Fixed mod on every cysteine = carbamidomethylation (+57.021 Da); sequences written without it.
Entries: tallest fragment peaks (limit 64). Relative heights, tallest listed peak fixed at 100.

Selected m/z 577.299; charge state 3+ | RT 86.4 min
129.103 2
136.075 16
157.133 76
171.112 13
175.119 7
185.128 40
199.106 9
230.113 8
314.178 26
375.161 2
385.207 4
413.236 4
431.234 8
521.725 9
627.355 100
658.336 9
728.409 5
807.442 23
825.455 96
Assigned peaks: immonium Y = 136.075, a2 = 157.133, internal-PT-CO = 171.112, y1 = 175.119, b2 = 185.128, internal-PT = 199.106, internal-TQ = 230.113, y5^2 = 314.178, b4 = 385.207, y7^2 = 413.236, y3 = 431.234, y5 = 627.355, y6 = 728.409, y7-H2O = 807.442, y7 = 825.455
Likeliest peptide: AIEAAGYTQPTPVQQR
Certainty: 0.90
Competing matches: none found
Formula: C75H120N22O25
Theoretical neutral mass: 1728.8795 Da
Bond coverage: 7 of 15
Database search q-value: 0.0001
Protein: ATP-dependent RNA helicase RhlE (rhlE, Q88D48)
Position in protein: 15-30
Neutral mass: 1728.875 Da
Order taken from the database: A1-I2, E3-A4, A5-Q9, P12-V13

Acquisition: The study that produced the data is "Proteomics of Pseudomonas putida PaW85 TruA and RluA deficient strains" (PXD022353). The sample comes from Pseudomonas putida KT2440. Sample details: strain: PaW85 (KT2440 isogenic); material: whole cells; genotype: truA deletion; medium: M9 glucose + casamino acids; time: mid-log phase. Proteins were cut into peptides with trypsin. MS/MS acquired on LTQ Orbitrap XL.